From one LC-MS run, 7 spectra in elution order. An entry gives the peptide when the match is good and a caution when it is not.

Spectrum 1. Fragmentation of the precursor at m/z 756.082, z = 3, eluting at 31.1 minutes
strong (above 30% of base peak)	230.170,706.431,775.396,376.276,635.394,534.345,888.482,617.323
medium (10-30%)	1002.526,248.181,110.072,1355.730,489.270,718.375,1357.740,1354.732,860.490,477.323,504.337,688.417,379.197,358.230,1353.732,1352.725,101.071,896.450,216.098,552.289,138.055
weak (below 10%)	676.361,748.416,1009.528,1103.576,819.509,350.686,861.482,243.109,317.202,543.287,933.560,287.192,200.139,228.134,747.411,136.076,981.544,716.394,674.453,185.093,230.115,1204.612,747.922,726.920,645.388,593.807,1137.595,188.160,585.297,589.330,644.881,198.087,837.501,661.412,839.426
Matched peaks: 376.276 y1 +K[+229.1629], 477.323 y2 +T, 534.345 y3 +G, 635.394 y4 +T, 706.431 y5 +A, 819.509 y6 +I, 933.560 y7 +N, 287.192 b1 +[+229.1629]-G, 358.230 b2 +A, 489.270 b3 +M, 617.323 b4 +Q, 718.375 b5 +T, 775.396 b6 +G, 888.482 b7 +L, 1002.526 b8 +N, 1103.576 b9 +T, 1204.612 b10 +T, 688.417 y5-H2O, 589.330 a4, 860.490 a7, 198.087 NT-H2O internal, 200.139 LN-CO internal, 216.098 NT internal, 228.134 LN internal, 230.115 QT internal, 243.109 QN internal, 101.071 Imm-Q, 230.170 tag ion
First choice: [+229.1629]-GAMQTGLNTTQNIATGTK[+229.1629] at M+1
Est. probability: 0.99
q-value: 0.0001
Source protein: Perilipin-4 (PLIN4, Q96Q06)
Measured neutral mass: 2265.224 Da (M+1 peak)

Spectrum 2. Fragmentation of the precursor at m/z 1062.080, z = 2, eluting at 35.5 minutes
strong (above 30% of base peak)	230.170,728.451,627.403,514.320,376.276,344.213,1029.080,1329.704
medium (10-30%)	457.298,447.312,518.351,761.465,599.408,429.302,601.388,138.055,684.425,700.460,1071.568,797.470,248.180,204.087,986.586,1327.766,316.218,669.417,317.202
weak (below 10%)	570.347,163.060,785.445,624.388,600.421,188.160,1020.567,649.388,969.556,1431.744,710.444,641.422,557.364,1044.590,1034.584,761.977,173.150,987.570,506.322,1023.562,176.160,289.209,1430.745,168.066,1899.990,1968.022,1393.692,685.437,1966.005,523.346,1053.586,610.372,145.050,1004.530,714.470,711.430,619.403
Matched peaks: 376.276 y1 +K[+229.1629], 447.312 y2 +A, 518.351 y3 +A, 649.388 y4 +M, 1034.584 y8, 1393.692 y11 +PM[+15.9949]D, 344.213 b1 +[+229.1629]-N, 457.298 b2 +L, 514.320 b3 +G, 627.403 b4 +L, 728.451 b5 +T, 1329.704 y11-CH4SO, 1430.745 y12-CH4SO, 610.372 b4-NH3, 710.444 b5-H2O, 711.430 b5-NH3, 1023.562 b8-CH4SO, 316.218 a1, 429.302 a2, 599.408 a4, 700.460 a5, 1029.080 parent-CH4SO++, 230.170 tag ion, 1431.744 y12-CH4SO isotope
First choice: [+229.1629]-NLGLTPM[+15.9949]DQGSLMAAK[+229.1629] at M+2
Est. probability: 0.75
Alternatives: [+229.1629]-NLGLTP[+15.9949]MDQGSLMAAK[+229.1629] at M+2 0.15; [+229.1629]-NLGLTPMDQGSLM[+15.9949]AAK[+229.1629] at M+2 0.10
The fragments leave the site open.
Source protein: Metalloreductase STEAP4 (STEAP4, Q687X5)
Measured neutral mass: 2122.145 Da (M+2 peak)

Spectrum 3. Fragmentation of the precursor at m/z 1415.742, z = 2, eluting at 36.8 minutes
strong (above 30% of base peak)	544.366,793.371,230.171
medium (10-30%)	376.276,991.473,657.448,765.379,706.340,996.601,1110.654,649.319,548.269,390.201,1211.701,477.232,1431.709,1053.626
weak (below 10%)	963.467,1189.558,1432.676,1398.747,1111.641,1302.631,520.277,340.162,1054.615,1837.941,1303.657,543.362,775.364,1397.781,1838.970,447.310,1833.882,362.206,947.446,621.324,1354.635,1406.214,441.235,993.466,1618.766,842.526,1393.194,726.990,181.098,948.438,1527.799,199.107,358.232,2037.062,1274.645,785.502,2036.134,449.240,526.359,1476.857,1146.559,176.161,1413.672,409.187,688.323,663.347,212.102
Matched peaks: 376.276 y1 +K[+229.1629], 447.310 y2 +A, 544.366 y3 +P, 657.448 y4 +L, 785.502 y5 +Q, 842.526 y6 +G, 996.601 y8 +PG, 1053.626 y9 +G, 1110.654 y10 +G, 1211.701 y11 +T, 1397.781 y12 +W, 2036.134 y18, 390.201 b1 +[+229.1629]-C[+57.0215], 477.232 b2 +S, 548.269 b3 +A, 649.319 b4 +T, 706.340 b5 +G, 793.371 b6 +S, 991.473 b8 +PT, 1189.558 b10 +PT, 1431.709 b12 +LE, 526.359 y3-H2O, 688.323 b5-H2O, 775.364 b6-H2O, 1413.672 b12-H2O, 362.206 a1, 449.240 a2, 520.277 a3, 621.324 a4, 765.379 a6, 1406.214 parent-NH3++, 181.098 PT-H2O internal, 199.107 PT internal, 212.102 GGP internal, 340.162 PGGQ internal, 441.235 PTLE internal, 230.171 tag ion
First choice: [+229.1629]-C[+57.0215]SATGSPTPTLEWTGGPGGQLPAK[+229.1629] at M+2
Est. probability: 0.99
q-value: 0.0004
Source protein: Basement membrane-specific heparan sulfate proteoglycan core protein (HSPG2, P98160)
Measured neutral mass: 2829.469 Da (M+2 peak)

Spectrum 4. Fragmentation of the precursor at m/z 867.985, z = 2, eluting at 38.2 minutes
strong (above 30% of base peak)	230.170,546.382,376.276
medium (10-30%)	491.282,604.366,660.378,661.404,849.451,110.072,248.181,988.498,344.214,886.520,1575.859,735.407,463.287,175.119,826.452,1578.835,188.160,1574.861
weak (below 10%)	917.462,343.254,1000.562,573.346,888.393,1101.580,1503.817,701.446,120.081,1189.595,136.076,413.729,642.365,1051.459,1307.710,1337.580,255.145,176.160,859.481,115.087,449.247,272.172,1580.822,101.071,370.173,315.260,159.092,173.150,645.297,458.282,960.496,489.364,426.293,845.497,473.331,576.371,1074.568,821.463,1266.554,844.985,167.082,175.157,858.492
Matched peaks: 376.276 y1 +K[+229.1629], 489.364 y2 +L, 546.382 y3 +G, 661.404 y4 +N[+0.9840], 886.520 y6 +PQ, 1000.562 y7 +N, 344.214 b1 +[+229.1629]-N, 491.282 b2 +F, 604.366 b3 +L, 735.407 b4 +M, 849.451 b5 +N, 1074.568 b7 +PQ, 1189.595 b8 +N[+0.9840], 463.287 a2, 576.371 a3, 101.071 Imm-Q, 120.081 Imm-F, 230.170 tag ion
First choice: [+229.1629]-NFLMNPQN[+0.9840]GLK[+229.1629]
Est. probability: 0.99
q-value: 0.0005
Source protein: Ubiquitin-like domain-containing CTD phosphatase 1 (UBLCP1, Q8WVY7)
Measured neutral mass: 1733.955 Da

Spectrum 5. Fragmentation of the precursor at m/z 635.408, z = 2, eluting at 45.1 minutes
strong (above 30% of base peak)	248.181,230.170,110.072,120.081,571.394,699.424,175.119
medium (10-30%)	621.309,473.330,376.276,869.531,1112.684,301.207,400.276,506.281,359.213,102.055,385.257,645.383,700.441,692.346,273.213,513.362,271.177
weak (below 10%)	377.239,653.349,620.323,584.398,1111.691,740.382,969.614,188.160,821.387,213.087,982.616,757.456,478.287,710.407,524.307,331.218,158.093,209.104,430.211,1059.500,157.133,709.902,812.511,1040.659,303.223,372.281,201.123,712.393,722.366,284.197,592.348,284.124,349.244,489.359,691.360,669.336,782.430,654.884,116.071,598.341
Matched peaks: 175.119 y1 +R, 571.394 y5, 757.456 y7 +AD, 969.614 y9 +VI, 301.207 b1 +[+229.1629]-A, 400.276 b2 +V, 513.362 b3 +I, 584.398 b4 +A, 699.424 b5 +D, 812.511 b6 +L, 869.531 b7 +G, 982.616 b8 +L, 158.093 y1-NH3, 271.177 y2-NH3, 273.213 a1, 372.281 a2, 284.197 VIA internal, 230.170 tag ion
First choice: [+229.1629]-AVIADLGLIR
Est. probability: 0.99
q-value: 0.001
Source protein: Intermembrane lipid transfer protein VPS13C (VPS13C, Q709C8)
Measured neutral mass: 1268.801 Da

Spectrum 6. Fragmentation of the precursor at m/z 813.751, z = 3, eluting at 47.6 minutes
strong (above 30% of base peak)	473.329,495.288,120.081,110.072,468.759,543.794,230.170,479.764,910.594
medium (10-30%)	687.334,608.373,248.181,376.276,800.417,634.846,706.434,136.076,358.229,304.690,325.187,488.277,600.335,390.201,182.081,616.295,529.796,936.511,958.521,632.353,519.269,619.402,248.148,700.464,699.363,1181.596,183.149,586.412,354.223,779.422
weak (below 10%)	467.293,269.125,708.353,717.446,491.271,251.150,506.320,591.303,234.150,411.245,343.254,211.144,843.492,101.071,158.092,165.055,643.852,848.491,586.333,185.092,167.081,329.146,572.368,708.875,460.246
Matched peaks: 182.081 y1 +Y, 358.229 b1 +[+229.1629]-Q, 495.288 b2 +H, 248.148 b2++, 608.373 b3 +I, 304.690 b3++, 354.223 b4++ +V, 411.245 b5++ +N, 936.511 b6 +D, 468.759 b6++, 1181.596 b8 +MN, 591.303 b8++, 460.246 b6-NH3++, 467.293 a2, 269.125 NPG internal, 329.146 VND internal, 519.269 PGNLH internal, 632.353 PGNLHL internal, 101.071 Imm-Q, 110.072 Imm-H, 120.081 Imm-F, 136.076 Imm-Y, 230.170 tag ion
First choice: [+229.1629]-QHIVNDMNPGNLHLFINAY
Est. probability: 0.75
Measured neutral mass: 2438.231 Da

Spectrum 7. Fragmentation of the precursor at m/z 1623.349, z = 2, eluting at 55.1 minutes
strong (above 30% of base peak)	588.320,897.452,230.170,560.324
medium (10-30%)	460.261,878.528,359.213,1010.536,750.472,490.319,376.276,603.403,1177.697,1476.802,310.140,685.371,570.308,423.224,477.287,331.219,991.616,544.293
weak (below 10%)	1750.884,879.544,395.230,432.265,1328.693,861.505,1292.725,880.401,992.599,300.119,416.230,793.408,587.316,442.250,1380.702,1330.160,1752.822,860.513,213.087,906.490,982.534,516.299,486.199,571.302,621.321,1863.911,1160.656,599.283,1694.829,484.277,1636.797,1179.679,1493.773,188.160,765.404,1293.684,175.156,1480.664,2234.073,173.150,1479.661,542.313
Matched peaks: 376.276 y1 +K[+229.1629], 490.319 y2 +N, 603.403 y3 +L, 750.472 y4 +F, 878.528 y5 +Q, 991.616 y6 +I, 1177.697 y7 +W, 1292.725 y8 +D, 1476.802 y10 +PS, 1750.884 y13 +GGC[+57.0215], 1328.693 y22++, 359.213 b1 +[+229.1629]-E, 460.261 b2 +T, 588.320 b3 +Q, 685.371 b4 +P, 897.452 b6 +PD, 1010.536 b7 +L, 861.505 y5-NH3, 442.250 b2-H2O, 570.308 b3-H2O, 765.404 b5-NH3, 331.219 a1, 432.265 a2, 560.324 a3, 213.087 PD internal, 300.119 PSD internal, 310.140 PPD internal, 423.224 PPDL internal, 484.277 PTTAL internal, 486.199 PSDW internal, 599.283 PSDWI internal, 621.321 PPDLPT internal, 230.170 tag ion
First choice: [+229.1629]-ETQPPDLPTTALGGC[+57.0215]PSDWIQFLNK[+229.1629] at M+2
Est. probability: 0.99
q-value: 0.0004
Source protein: C-type mannose receptor 2 (MRC2, Q9UBG0)
Measured neutral mass: 3244.683 Da (M+2 peak)

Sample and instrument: The sample was obtained from Homo sapiens. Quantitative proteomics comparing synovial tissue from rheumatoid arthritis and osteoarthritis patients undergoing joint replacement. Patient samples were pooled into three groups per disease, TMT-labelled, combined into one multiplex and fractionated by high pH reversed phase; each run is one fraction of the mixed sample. Sample details: run type: fraction series; material: synovial tissue; mixed groups: rheumatoid arthritis pools and osteoarthritis pools; extract: high pH reversed-phase peptide fraction. Enzymatic digestion was performed using trypsin. Instrument: Q Exactive; fragmentation: HCD.